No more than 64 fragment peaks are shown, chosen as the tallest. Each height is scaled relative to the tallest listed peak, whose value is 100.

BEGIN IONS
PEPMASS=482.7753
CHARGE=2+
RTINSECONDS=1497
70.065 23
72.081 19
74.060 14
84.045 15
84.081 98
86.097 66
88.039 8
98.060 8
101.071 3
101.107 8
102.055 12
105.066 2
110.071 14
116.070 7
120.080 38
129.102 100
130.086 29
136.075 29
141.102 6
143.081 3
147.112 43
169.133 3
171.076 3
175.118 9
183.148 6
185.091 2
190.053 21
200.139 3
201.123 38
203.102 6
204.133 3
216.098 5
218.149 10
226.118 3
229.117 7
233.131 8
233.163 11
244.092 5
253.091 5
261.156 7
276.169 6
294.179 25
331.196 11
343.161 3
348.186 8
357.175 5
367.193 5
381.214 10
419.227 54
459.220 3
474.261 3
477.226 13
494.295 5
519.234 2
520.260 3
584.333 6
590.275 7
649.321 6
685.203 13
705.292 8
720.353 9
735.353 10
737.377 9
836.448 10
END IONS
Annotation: {"imm V": 72.08, "imm Q-NH3": 84.05, "imm K-NH3": 84.08, "imm L/I": 86.10, "imm D": 88.04, "imm Q": 101.07, "a(1)": 101.11, "y(1)-H2O": 129.10, "y(1)-NH3": 130.09, "imm Y": 136.08, "y(1)": 147.11, "y(2)-H2O": 200.14, "y(2)-NH3": 201.12, "y(2)": 218.15, "internal-VQD": 343.16, "internal-QDL": 357.18, "y(3)": 381.21, "p-NH3²⁺": 474.26, "y(4)": 494.30, "b(5)": 584.33, "y(6)-NH3": 720.35, "y(6)": 737.38, "y(7)": 836.45}
Proposed peptide: KVQDLYAK
Chance of being right: 99%
PTMs: none | Explained intensity: 57% | Bonds covered: 6 of 7 | Protein match: Long-chain-fatty-acid--CoA ligase (MEDL_50360, A0A8S3U202) | Residues: 672-679 | Protein's organism: Mytilus edulis

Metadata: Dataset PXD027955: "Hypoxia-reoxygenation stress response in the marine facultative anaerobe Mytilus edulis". Origin (species): Mytilus edulis. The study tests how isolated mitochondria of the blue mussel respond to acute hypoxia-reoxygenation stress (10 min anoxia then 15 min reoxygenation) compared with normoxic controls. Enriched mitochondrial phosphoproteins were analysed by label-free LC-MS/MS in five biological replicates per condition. The sample: material: digestive gland mitochondria; extract: phosphoprotein enrichment; treatment: normoxic control. Digestion of the proteins employed trypsin. The instrument was Q Exactive.